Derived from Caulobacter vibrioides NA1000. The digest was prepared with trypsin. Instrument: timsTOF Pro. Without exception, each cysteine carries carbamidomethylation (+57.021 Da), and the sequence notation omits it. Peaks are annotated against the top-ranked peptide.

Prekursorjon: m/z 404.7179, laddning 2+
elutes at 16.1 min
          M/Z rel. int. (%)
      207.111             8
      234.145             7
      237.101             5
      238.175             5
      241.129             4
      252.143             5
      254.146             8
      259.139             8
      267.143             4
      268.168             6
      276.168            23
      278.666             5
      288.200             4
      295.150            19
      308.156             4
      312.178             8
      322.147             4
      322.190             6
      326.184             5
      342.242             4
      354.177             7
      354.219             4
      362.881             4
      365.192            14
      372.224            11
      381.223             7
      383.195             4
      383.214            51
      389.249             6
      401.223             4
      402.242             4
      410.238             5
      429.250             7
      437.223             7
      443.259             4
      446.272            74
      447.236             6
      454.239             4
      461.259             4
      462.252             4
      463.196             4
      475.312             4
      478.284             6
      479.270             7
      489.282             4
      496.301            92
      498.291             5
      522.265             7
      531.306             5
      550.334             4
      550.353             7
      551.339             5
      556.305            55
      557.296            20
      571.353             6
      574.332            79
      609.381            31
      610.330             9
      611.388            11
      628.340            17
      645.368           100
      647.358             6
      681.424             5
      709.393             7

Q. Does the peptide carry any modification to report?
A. No, there is none to report.

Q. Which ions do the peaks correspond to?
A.
276.168	y2 +TR
389.249	y3 +L
446.272	y4 +G
574.332	y5 +Q
645.368	y6 +A
259.139	y2-NH3
372.224	y3-NH3
429.250	y4-NH3
278.666	y5-H2O²⁺
628.340	y6-NH3
207.111	a2

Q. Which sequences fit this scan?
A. YAQGLTR
Confidence in the match: near certain
Other candidates: none in contention